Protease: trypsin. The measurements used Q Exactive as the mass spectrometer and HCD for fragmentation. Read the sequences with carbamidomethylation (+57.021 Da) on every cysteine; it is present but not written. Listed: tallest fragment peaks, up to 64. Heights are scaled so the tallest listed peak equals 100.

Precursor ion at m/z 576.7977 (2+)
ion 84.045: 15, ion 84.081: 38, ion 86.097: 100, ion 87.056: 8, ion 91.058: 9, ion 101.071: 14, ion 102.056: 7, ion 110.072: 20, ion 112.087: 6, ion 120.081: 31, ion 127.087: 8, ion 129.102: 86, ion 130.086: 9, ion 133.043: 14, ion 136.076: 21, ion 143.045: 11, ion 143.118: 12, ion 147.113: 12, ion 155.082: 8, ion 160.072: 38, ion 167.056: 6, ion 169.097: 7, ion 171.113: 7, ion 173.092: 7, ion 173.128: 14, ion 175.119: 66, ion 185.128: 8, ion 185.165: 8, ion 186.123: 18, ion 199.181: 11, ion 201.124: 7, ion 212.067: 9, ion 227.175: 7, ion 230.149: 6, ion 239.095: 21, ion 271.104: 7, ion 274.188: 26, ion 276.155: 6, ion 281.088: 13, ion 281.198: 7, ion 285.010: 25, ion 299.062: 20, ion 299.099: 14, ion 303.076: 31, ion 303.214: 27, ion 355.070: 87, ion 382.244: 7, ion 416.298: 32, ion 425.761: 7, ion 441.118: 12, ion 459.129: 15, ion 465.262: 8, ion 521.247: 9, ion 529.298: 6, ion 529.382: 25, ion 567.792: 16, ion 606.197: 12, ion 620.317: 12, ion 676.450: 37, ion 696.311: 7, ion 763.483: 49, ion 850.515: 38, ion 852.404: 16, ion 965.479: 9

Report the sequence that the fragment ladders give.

A neutral mass of 1151.581 Da follows from the precursor at m/z 576.7977 with charge 2+.

For the y series, read from the C-terminus and start from water plus a proton (19.018):
y1 175.119: +156.101 = R
y2 303.214: +128.095 = K
y3 416.298: +113.084 = L/I
y4 529.382: +113.084 = L/I
y5 676.450: +147.068 = F
y6 763.483: +87.033 = S
y7 850.515: +87.032 = S
Delta mass, final y ion to intact peptide (MH+): 302.07 = unidentified residues

The b ladder begins at 1.007 (a proton) and is read from the N-terminus:
b1 143.045: +142.038 = N with the terminal +27.99
b2 303.076: +160.031 = C(+57.02)

The matching sequence is [+27.9949]-NCSSFLIKR, which has a calculated mass of 1151.576 Da. The masses do not tell L from I, so that choice is not read from the ladders.

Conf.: fairly confident
Fragment matches: L/I immonium = 86.097, y1 = 175.119, y6 = 763.483, K-NH3 immonium = 84.081, y7 = 850.515, y5 = 676.450, y3 = 416.298, F immonium = 120.081, b2 = 303.076, y2 = 303.214, y4 = 529.382, parent-H2O^2+ = 567.792, b4-H2O = 459.129, C(cam) immonium = 133.043, b5-H2O = 606.197, b1 = 143.045, internal-LI-CO = 199.181, N immonium = 87.056, y6^2+ = 382.244, internal-LI = 227.175, y7^2+ = 425.761, R-NH3 immonium = 112.087